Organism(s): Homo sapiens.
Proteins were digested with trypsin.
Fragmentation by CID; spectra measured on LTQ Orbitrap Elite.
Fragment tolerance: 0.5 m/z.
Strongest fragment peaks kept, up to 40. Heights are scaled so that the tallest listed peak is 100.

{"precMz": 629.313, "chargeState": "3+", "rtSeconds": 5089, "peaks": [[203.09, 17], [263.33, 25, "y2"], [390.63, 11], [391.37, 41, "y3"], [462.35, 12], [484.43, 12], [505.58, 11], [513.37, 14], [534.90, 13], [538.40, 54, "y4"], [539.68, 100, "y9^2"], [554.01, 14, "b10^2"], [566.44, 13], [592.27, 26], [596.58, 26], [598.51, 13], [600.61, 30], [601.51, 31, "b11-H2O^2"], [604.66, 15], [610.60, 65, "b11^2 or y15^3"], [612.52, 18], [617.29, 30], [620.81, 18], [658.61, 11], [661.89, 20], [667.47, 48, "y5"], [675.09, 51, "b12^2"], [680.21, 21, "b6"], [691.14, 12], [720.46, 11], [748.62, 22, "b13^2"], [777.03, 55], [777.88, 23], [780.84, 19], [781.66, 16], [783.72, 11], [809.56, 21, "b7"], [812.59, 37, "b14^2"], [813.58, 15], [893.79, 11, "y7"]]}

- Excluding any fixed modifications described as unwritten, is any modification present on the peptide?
  No modifications to list.

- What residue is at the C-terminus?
  Phenylalanine, written F.

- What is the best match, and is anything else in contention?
  GKDYESEPSLLEFKPF (99%)

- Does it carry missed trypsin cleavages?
  1 missed: after K2.

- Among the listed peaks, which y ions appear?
  y2, y3, y4, y5, y7 and y9.

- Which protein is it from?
  Hedgehog-interacting protein (HHIP, Q96QV1), residues 471 to 486.

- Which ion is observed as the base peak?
  m/z 539.68 = y9^2; the last 9 residues (PSLLEFKPF), charge 2+.